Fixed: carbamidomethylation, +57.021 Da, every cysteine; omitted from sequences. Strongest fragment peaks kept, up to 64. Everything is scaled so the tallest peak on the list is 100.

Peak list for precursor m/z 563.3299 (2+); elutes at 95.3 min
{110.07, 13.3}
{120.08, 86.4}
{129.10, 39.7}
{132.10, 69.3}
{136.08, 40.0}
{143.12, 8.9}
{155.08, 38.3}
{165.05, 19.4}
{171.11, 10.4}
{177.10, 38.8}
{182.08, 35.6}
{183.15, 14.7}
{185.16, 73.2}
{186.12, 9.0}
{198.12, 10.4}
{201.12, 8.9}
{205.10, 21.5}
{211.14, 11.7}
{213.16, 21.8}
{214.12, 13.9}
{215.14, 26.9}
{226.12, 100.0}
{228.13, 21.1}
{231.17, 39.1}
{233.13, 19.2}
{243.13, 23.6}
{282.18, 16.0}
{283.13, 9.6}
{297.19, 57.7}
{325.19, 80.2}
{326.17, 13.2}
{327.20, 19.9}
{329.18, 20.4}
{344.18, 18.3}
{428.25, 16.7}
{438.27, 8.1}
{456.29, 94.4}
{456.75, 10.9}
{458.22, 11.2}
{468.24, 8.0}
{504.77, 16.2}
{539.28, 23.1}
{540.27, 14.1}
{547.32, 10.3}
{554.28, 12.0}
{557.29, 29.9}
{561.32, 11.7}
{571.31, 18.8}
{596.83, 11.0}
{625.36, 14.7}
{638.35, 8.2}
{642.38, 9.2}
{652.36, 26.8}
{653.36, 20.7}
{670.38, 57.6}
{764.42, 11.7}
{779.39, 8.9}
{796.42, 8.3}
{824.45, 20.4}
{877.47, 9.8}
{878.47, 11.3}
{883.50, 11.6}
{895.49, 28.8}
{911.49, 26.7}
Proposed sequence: IETLNVPGAVL
Confidence in the match: firm
Modifications: none
Elemental formula: C51H88N12O16
Theoretical neutral mass: 1124.6441 Da
Precursor error: +1.0 ppm
Assigned peaks: 132.10 [y1], 213.16 [y2-H2O], 215.14 [a2], 226.12 [internal-PGA], 228.13 [internal-GAV], 231.17 [y2], 243.13 [b2], 325.19 [internal-VPGA], 326.17 [b3-H2O], 327.20 [internal-LNV], 329.18 [internal-TLN], 344.18 [b3], 428.25 [internal-TLNV], 456.29 [y5], 458.22 [internal-ETLN], 554.28 [b5-NH3], 571.31 [b5], 642.38 [a6], 652.36 [b6-H2O], 670.38 [b6], 824.45 [b8], 878.47 [b9-NH3], 895.49 [b9]

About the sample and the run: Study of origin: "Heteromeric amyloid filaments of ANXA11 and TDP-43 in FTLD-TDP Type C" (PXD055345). Source species: Homo sapiens. Experimental condition: material: prefrontal cortex, sarkosyl-insoluble filament extract; clinical group: FTLD-TDP type C; extract: sarkosyl-insoluble, chymotrypsin digest; fraction: 3. The proteins were cleaved with chymotrypsin. Instrument: Q Exactive Plus (fragmentation by HCD).